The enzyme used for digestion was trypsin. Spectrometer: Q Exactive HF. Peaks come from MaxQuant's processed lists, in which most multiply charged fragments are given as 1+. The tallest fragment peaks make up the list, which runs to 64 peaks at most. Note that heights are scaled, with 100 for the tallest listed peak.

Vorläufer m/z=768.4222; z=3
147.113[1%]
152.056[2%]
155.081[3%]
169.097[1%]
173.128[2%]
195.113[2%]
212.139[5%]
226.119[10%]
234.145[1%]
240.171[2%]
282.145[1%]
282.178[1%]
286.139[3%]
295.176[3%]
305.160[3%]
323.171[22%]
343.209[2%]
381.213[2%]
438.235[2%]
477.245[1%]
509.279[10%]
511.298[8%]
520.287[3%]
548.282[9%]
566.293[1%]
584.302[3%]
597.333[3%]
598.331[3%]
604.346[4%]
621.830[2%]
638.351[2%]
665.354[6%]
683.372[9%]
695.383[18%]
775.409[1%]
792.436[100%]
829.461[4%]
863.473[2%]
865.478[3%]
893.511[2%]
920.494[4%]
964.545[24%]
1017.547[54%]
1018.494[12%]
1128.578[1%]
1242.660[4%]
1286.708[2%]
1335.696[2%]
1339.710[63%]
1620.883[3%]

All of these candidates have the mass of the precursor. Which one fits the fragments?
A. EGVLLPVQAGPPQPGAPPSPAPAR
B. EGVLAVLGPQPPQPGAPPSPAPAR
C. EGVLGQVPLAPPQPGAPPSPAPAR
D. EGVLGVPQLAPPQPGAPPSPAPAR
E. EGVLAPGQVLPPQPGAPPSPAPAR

Best fit: C

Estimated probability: 0.99
Ion assignments:
343.209,y3
511.298,y5
598.331,y6
695.383,y7
792.436,y8
863.473,y9
920.494,y10
1017.547,y11
509.279,y11^2
1242.660,y13
621.830,y13^2
1339.710,y14
1620.883,y17
286.139,b3
584.302,b6
683.372,b7
893.511,b9
964.545,b10
1286.708,b13
775.409,y8-17
1128.578,y12-17
381.213,b4-18
438.235,b5-18
566.293,b6-18
665.354,b7-18
155.081,internal-PG
169.097,internal-AP
195.113,internal-PP
226.119,internal-PQ
282.145,internal-PPS
282.178,internal-PLA
323.171,internal-PPQ
477.245,internal-PPQPG
548.282,internal-PPQPGA
604.346,internal-PLAPPQ